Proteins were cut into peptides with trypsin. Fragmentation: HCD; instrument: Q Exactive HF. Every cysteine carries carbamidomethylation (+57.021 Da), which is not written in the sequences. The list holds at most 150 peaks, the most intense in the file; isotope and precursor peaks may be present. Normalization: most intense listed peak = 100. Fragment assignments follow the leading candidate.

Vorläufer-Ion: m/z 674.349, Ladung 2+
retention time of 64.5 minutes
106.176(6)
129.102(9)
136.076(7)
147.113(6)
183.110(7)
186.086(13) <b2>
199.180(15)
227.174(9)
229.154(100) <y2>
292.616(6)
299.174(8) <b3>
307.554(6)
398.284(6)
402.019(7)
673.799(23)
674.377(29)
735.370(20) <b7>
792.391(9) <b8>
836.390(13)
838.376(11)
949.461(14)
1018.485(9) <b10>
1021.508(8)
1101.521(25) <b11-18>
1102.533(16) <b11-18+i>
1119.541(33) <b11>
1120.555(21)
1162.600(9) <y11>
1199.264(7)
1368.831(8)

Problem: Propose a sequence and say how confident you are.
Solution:
  GQLEGHLGPETPL, probability 99%

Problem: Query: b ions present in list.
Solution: b2, b3, b7, b8, b10 and b11.

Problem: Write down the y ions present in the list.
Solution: y2 and y11.

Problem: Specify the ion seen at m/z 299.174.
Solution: Peak at m/z 299.174, assigned b3: the first 3 residues (GQL), charge 1+.